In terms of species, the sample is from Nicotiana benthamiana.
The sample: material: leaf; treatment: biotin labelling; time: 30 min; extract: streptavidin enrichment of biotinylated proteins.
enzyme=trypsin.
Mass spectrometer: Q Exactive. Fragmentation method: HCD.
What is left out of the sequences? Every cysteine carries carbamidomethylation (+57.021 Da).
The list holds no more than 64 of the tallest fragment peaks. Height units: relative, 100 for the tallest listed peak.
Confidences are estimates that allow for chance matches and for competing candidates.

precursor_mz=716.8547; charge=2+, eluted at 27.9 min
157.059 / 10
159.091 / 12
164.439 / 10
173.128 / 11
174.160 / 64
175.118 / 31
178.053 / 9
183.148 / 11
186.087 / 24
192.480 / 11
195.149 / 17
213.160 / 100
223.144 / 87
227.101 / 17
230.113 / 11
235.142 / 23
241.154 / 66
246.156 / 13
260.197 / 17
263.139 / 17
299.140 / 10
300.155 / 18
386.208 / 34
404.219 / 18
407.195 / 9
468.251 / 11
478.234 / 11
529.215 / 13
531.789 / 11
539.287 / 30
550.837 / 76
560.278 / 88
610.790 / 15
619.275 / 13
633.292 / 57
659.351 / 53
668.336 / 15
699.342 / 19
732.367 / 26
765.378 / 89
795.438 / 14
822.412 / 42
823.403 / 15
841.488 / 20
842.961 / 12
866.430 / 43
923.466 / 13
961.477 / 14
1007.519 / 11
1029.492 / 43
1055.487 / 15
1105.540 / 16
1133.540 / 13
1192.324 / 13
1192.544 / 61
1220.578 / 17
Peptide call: [Delta:H(2)C(2)]-LTYYTPEYQTK [85%]; alternatively something else [15%]
Precursor mass error: +1.8 ppm
Precursor neutral mass: 1431.695 Da
Order not shown by the fragments: L1-T2, Y8-K11
Peaks accounted for:
mz,ion
213.160,a2
765.378,b6
223.144,b2-H2O
241.154,b2
1192.544,y9
1029.492,y8
866.430,y7
386.208,b3-H2O
539.287,y4
404.219,b3
668.336,b5
619.275,internal-PEYQT